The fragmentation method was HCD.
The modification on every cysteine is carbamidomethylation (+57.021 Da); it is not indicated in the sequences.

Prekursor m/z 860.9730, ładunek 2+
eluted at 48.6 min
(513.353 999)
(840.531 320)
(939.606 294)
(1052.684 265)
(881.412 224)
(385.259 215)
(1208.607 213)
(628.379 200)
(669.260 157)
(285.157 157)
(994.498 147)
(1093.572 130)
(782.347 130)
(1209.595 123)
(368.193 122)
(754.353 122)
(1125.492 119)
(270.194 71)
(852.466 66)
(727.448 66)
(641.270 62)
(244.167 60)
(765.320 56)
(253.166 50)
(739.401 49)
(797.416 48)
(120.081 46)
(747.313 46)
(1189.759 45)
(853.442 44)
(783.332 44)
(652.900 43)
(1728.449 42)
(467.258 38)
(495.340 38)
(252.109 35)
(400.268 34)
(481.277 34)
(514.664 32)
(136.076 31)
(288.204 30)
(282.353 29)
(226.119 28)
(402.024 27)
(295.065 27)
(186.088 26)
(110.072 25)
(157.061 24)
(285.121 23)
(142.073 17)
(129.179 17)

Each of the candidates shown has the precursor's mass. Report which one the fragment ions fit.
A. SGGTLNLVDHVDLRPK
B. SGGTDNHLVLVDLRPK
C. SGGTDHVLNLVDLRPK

B = SGGTDNHLVLVDLRPK. Matched b and y ions: 9 for A, 16 for B and 11 for C.

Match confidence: firm
Fragment annotation: y4+ (513.353) | y7+ (840.531) | y8+ (939.606) | y9+ (1052.684) | b9+ (881.412) | b12+ (1208.607) | y5+ (628.379) | b7+ (669.260) | b10+ (994.498) | b11+ (1093.572) | b8+ (782.347) | a8+ (754.353) | internal LR (270.194) | precursor-NH3++ (852.466) | y6+ (727.448) | a7+ (641.270) | y2+ (244.167) | b8-NH3+ (765.320) | b14++ (739.401) | y10+ (1189.759) | y4-H2O+ (495.340) | internal NH (252.109) | y3+ (400.268) | immonium H (110.072) | b4-H2O+ (285.121)